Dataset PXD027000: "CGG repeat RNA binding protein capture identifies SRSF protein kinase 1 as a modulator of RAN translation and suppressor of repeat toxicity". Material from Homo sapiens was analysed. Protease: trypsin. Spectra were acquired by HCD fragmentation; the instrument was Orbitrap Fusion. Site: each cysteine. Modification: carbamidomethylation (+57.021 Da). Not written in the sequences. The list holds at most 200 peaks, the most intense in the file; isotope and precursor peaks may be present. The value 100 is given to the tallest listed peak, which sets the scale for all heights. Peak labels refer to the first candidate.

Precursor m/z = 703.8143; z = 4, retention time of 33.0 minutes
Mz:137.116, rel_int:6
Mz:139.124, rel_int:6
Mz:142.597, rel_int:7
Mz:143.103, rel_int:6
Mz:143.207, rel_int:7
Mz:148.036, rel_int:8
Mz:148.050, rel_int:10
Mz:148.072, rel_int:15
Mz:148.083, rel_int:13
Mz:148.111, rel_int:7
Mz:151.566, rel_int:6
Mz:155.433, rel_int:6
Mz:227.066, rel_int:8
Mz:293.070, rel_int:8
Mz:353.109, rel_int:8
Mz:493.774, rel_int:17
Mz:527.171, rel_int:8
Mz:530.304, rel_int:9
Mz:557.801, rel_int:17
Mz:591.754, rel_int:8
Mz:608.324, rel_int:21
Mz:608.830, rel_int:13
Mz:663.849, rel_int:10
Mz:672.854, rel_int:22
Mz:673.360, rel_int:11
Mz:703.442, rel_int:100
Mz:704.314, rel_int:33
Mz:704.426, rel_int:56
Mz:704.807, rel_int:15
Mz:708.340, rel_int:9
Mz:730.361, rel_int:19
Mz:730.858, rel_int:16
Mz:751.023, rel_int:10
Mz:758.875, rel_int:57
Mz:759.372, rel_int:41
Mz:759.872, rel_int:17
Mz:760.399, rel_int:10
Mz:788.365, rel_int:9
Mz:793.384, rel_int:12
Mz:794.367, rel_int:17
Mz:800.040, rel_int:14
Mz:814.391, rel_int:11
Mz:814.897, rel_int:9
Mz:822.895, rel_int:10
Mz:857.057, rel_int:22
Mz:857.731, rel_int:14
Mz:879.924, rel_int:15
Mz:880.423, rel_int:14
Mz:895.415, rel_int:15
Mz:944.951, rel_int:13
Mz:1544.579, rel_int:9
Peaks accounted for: y8²⁺ 493.774, y9²⁺ 557.801, y10²⁺ 608.324, y11²⁺ 672.854, y12²⁺ 730.361, y13²⁺ 758.875, y14²⁺ 822.895, y15²⁺ 879.924, y11-H2O²⁺ 663.849, y14-NH3²⁺ 814.391, b2-H2O 227.066, b5-H2O 527.171, y10²⁺ M+1 608.830, y11²⁺ M+1 673.360, y12²⁺ M+1 730.858, y13²⁺ M+1 759.372, y13²⁺ M+2 759.872, y14-NH3²⁺ M+1 814.897, y15²⁺ M+1 880.423
Assignment: EDGNEEDK[+8.0142]ENQGDETQGQQPPQR[+10.0083]R[+10.0083] (high, 90%)
Modified residues: a heavy SILAC label on K8, a heavy SILAC label on R23 and a heavy SILAC label on R24
Elemental formula: C90[13C]18H170N28[15N]10O49
Calculated mass: 2811.2286 Da
Share of listed intensity explained: 41%
Cleavages seen: 8 of 23
Source protein: Y-box-binding protein 1 (YBX1, P67809)
Organism: Homo sapiens
Order not shown by the fragments: E1-E9, G17-R24